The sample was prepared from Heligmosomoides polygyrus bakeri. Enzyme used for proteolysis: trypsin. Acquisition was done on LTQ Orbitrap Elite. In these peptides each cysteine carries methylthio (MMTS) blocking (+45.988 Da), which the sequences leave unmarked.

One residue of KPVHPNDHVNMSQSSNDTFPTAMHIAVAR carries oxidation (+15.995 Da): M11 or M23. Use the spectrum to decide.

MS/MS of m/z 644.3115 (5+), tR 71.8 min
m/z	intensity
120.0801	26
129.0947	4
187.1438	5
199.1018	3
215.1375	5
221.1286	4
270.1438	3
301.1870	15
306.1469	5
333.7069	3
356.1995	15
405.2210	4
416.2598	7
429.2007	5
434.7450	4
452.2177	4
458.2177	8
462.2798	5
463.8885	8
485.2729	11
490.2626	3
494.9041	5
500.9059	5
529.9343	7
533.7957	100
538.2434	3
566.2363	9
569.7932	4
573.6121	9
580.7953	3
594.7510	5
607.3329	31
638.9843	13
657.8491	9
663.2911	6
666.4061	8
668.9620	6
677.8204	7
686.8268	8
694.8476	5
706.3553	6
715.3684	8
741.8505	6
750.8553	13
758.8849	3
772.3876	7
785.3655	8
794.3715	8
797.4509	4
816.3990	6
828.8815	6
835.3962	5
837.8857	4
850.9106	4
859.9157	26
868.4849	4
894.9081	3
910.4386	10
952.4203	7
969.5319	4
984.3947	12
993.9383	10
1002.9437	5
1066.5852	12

Modification site M11, peptide KPVHPNDHVNM[Oxidation]SQSSNDTFPTAMHIAVAR. What is seen for y10^3 at 356.1995, y10^2 at 533.7957 and y11^2 at 607.3329 fits M11 and does not fit M23.

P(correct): 99%
Ion assignments: y4 = 416.2598, y6 = 666.4061, y6^2 = 333.7069, y7 = 797.4509, y8 = 868.4849, y8^2 = 434.7450, y9 = 969.5319, y9^2 = 485.2729, y10 = 1066.5852, y10^2 = 533.7957, y10^3 = 356.1995, y11^2 = 607.3329, y11^3 = 405.2210, y12^2 = 657.8491, y13^2 = 715.3684, y14^2 = 772.3876, b4 = 462.2798, b10^2 = 569.7932, b12^2 = 686.8268, b12^3 = 458.2177, b13^2 = 750.8553, b13^3 = 500.9059, b14^2 = 794.3715, b15^2 = 837.8857, b16^2 = 894.9081, b17^2 = 952.4203, b18^2 = 1002.9437, b18^3 = 668.9620, y13-H2O^2 = 706.3553, y16-NH3^2 = 850.9106, b12-H2O^2 = 677.8204, b13-H2O^2 = 741.8505, b14-H2O^2 = 785.3655, b15-H2O^2 = 828.8815, b18-H2O^2 = 993.9383, internal PTA = 270.1438, internal PTAMH = 538.2434, Imm-F = 120.0801